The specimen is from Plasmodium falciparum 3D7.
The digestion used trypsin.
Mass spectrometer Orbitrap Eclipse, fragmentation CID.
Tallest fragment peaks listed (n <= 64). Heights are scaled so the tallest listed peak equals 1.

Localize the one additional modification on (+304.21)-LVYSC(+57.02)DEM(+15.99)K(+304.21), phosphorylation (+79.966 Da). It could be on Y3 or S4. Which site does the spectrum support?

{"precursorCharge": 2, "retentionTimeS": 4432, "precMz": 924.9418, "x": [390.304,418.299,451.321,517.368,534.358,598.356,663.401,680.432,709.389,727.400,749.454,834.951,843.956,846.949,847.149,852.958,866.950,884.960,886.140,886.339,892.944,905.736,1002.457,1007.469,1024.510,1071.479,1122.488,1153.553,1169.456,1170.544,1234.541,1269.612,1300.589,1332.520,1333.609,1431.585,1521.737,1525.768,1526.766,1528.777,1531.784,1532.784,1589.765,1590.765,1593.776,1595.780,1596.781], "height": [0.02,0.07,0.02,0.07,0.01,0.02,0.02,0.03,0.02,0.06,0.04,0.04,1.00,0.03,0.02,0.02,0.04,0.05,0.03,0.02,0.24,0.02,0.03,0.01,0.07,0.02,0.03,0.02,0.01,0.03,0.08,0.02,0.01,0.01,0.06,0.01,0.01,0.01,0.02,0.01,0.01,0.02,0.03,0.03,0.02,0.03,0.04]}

Localized to S4: (+304.21)-LVYS(+79.97)C(+57.02)DEM(+15.99)K(+304.21). The observation of b3 at 680.432 and y6 at 1169.456 is consistent with S4 and inconsistent with Y3.

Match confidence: 0.99
Assigned peaks: a1 390.304 | b1 418.299 | y1 451.321 | b2 517.368 | y2-CH4SO 534.358 | y2 598.356 | y3-CH4SO 663.401 | b3 680.432 | y3-H2O 709.389 | y3 727.400 | b4-H3PO4 749.454 | prec-CH4SO(2+) 892.944 | y5 1002.457 | b5 1007.469 | b6-H3PO4 1024.510 | y6-H3PO4 1071.479 | b6 1122.488 | b7-H3PO4 1153.553 | y6 1169.456 | y7-H3PO4 1234.541 | b8-H3PO4 1300.589 | y7 1332.520 | y8-H3PO4 1333.609 | y8 1431.585